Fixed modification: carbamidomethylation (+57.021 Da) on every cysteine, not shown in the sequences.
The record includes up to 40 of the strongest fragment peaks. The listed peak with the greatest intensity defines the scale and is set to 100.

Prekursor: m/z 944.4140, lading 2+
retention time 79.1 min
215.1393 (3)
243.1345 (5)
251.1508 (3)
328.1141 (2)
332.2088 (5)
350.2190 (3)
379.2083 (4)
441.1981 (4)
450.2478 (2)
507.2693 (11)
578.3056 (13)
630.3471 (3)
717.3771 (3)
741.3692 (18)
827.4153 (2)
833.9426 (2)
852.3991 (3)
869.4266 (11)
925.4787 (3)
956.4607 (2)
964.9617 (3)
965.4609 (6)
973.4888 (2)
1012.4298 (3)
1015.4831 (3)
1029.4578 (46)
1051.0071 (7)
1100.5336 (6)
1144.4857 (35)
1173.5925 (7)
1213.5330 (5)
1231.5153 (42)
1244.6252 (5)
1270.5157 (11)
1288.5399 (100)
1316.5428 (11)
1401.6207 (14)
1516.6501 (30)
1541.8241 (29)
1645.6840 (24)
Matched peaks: 215.14 -> a2, 243.13 -> b2, 379.21 -> y3, 450.25 -> y4, 507.27 -> y5, 578.31 -> y6, 741.37 -> y7, 852.40 -> y8-NH3, 869.43 -> y8, 1012.43 -> y9-NH3, 1029.46 -> y9, 1144.49 -> y10, 1231.52 -> y11, 1288.54 -> y12, 1401.62 -> y13, 1516.65 -> y14, 1645.68 -> y15
What it could be:
* IEES[Formyl]LGSDCQYAGAGFR (90%)
Modified residues: formylation on S4 | Molecular formula: C79H118N22O30S | Share of listed intensity explained: 74% | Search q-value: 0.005 | Species: Toxoplasma gondii | Stretches of unproven order: I1-E2, G15-R17

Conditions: The study's record names Homo sapiens and Toxoplasma gondii RH. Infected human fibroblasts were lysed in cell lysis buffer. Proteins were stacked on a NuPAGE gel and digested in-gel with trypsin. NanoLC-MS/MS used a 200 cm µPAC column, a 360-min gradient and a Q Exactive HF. Conditions of this sample: strain: RH AP2XII-1 mAID / AP2XI-2 mAID; material: infected human foreskin fibroblast cells; genotype: AP2XII-1 and AP2XI-2 conditional double knockdown (auxin-inducible degron); treatment: indole-3-acetic acid (AP2 depletion); time: 48 h; medium: DMEM with 10% fetal bovine serum. Protease: trypsin. The mass spectrometer was Q Exactive HF.